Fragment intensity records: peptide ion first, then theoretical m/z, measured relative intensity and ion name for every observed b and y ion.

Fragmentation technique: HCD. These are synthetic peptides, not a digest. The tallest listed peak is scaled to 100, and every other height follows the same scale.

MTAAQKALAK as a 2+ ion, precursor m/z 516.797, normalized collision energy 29
147.113 ... 37 = y1
218.150 ... 28 = y2
233.095 ... 46 = b2
304.133 ... 16 = b3
331.234 ... 7 = y3
365.235 ... 14 = y7²⁺
375.170 ... 10 = b4
400.753 ... 64 = y8²⁺
402.271 ... 14 = y4
451.277 ... 84 = y9²⁺
503.228 ... 3 = b5
530.366 ... 21 = y5
658.425 ... 29 = y6
702.360 ... 11 = b7
729.462 ... 58 = y7
800.499 ... 100 = y8
815.444 ... 16 = b8
886.482 ... 18 = b9
901.547 ... 55 = y9

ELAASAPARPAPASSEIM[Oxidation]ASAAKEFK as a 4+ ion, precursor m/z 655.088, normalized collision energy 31
147.113 ... 20 = y1
243.134 ... 52 = b2
294.181 ... 40 = y2
314.171 ... 20 = b3
385.208 ... 4 = b4
390.716 ... 3 = y7²⁺
423.224 ... 10 = y3
426.235 ... 13 = y8²⁺
499.752 ... 26 = y9²⁺
528.264 ... 4 = y15³⁺
551.319 ... 9 = y4
556.294 ... 31 = y10²⁺
620.816 ... 6 = y11²⁺
622.356 ... 12 = y5
664.332 ... 9 = y12²⁺
689.360 ... 4 = b15²⁺
692.358 ... 95 = y20³⁺
707.848 ... 12 = y13²⁺
711.367 ... 5 = b8
716.037 ... 46 = y21³⁺
743.366 ... 6 = y14²⁺
745.048 ... 100 = y22³⁺
768.727 ... 53 = y23³⁺
780.425 ... 42 = y7
791.893 ... 17 = y15²⁺
792.406 ... 91 = y24³⁺
827.411 ... 4 = y16²⁺
851.462 ... 56 = y8
875.938 ... 12 = y17²⁺
998.494 ... 39 = b21²⁺
998.498 ... 39 = y9
1038.033 ... 17 = y20²⁺
1111.582 ... 12 = y10

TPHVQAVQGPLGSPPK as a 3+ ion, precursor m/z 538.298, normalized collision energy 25
147.113 ... 2 = y1
171.113 ... 3 = y3²⁺
244.166 ... 5 = y2
282.150 ... 3 = b5²⁺
317.669 ... 17 = b6²⁺
336.167 ... 1 = b3
341.218 ... 33 = y3
348.208 ... 57 = y7²⁺
367.203 ... 24 = b7²⁺
376.719 ... 35 = y8²⁺
428.250 ... 8 = y4
431.233 ... 15 = b8²⁺
435.235 ... 4 = b4
440.748 ... 18 = y9²⁺
459.743 ... 18 = b9²⁺
485.272 ... 38 = y5
490.282 ... 4 = y10²⁺
508.270 ... 6 = b10²⁺
563.294 ... 10 = b5
564.812 ... 3 = b11²⁺
593.322 ... 2 = b12²⁺
598.356 ... 15 = y6
634.331 ... 80 = b6
636.838 ... 2 = b13²⁺
695.409 ... 56 = y7
707.894 ... 1 = y14²⁺
733.399 ... 53 = b7
752.430 ... 100 = y8
861.458 ... 20 = b8
880.489 ... 49 = y9
918.479 ... 25 = b9
979.557 ... 1 = y10

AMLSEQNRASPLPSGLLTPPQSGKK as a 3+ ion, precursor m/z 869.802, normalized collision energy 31
147.113 ... 3 = y1
203.085 ... 20 = b2
316.169 ... 6 = b3
322.690 ... 1 = y6²⁺
332.229 ... 1 = y3
371.216 ... 10 = y7²⁺
403.201 ... 3 = b4
419.261 ... 4 = y4
421.740 ... 4 = y8²⁺
465.727 ... 1 = b8²⁺
478.282 ... 1 = y9²⁺
501.245 ... 2 = b9²⁺
532.244 ... 1 = b5
544.761 ... 6 = b10²⁺
547.320 ... 1 = y5
563.335 ... 2 = y11²⁺
593.288 ... 10 = b11²⁺
606.851 ... 1 = y12²⁺
644.373 ... 12 = y6
649.830 ... 6 = b12²⁺
655.377 ... 30 = y13²⁺
698.356 ... 3 = b13²⁺
741.425 ... 100 = y7
760.446 ... 3 = y15²⁺
770.383 ... 6 = b15²⁺
774.345 ... 2 = b7
826.925 ... 4 = b16²⁺
842.473 ... 44 = y8
917.531 ... 2 = y18²⁺
930.446 ... 4 = b8
933.991 ... 2 = b18²⁺
955.557 ... 23 = y9
974.552 ... 3 = y19²⁺
1001.483 ... 7 = b9
1038.582 ... 3 = y20²⁺
1068.641 ... 5 = y10
1088.515 ... 26 = b10
1103.103 ... 3 = y21²⁺
1125.663 ... 7 = y11
1138.589 ... 3 = b22²⁺
1146.619 ... 12 = y22²⁺
1203.161 ... 7 = y23²⁺
1212.695 ... 9 = y12
1298.652 ... 53 = b12
1309.747 ... 29 = y13
1482.737 ... 2 = b14
1519.884 ... 2 = y15
1539.758 ... 2 = b15
1652.842 ... 2 = b16

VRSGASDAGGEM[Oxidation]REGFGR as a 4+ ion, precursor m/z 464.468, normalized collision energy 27
175.119 ... 3 = y1
232.140 ... 1 = y2
236.137 ... 2 = b5²⁺
256.177 ... 2 = b2
279.653 ... 2 = b6²⁺
333.156 ... 1 = y8³⁺
337.167 ... 9 = b7²⁺
352.163 ... 2 = y9³⁺
361.191 ... 2 = y6²⁺
371.170 ... 4 = y10³⁺
372.685 ... 5 = b8²⁺
394.849 ... 4 = y11³⁺
401.196 ... 1 = b9²⁺
429.707 ... 1 = b10²⁺
434.708 ... 10 = y7²⁺
436.230 ... 3 = y4
471.267 ... 19 = b5
499.230 ... 7 = y8²⁺
527.740 ... 31 = y9²⁺
556.251 ... 100 = y10²⁺
558.299 ... 10 = b6
591.770 ... 31 = y11²⁺
649.283 ... 11 = y12²⁺
673.326 ... 40 = b7
744.363 ... 4 = b8

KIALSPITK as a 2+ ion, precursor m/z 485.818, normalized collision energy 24
147.113 ... 8 = y1
242.186 ... 18 = b2
248.160 ... 10 = y2
305.700 ... 1 = b6²⁺
313.223 ... 4 = b3
361.245 ... 1 = y3
362.242 ... 1 = b7²⁺
412.766 ... 2 = b8²⁺
421.771 ... 3 = y8²⁺
426.307 ... 5 = b4
458.297 ... 9 = y4
513.340 ... 3 = b5
545.329 ... 14 = y5
610.392 ... 1 = b6
658.413 ... 15 = y6
723.476 ... 8 = b7
729.451 ... 100 = y7
824.524 ... 7 = b8
842.535 ... 55 = y8